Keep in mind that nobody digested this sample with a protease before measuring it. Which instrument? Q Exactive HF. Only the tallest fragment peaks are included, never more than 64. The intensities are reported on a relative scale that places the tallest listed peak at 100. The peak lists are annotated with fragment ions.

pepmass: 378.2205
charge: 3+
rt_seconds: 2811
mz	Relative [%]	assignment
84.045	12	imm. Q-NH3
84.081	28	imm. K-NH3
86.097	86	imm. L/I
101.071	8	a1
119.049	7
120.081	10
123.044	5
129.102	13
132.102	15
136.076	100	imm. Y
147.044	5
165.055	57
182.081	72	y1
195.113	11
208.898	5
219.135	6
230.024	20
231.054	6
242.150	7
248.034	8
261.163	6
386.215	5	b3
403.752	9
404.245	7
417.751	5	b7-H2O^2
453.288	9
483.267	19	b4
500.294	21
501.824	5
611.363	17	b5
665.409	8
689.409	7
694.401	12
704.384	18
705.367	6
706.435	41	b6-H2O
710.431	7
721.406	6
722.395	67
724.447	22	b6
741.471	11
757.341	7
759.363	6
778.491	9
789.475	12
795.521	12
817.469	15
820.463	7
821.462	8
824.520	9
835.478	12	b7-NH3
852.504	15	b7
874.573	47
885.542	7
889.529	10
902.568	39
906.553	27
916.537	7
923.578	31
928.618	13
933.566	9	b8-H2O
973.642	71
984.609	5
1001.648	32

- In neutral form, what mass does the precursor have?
  Taking the proton mass 1.00728 off the m/z and then multiplying by 3 gives 1131.640 Da.

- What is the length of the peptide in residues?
  9 residues long.

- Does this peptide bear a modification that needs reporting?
  No, nothing to report.

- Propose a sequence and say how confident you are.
  QRTPKIQVY
Confidence: 99%

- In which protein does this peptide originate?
  Beta-2-microglobulin (B2M, P61769), residues 22 to 30.

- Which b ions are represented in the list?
  b3, b4, b5, b6 and b7.

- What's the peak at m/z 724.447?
  The ion b6 gives the peak at m/z 724.447; it corresponds to the first 6 residues (QRTPKI), charge 1+.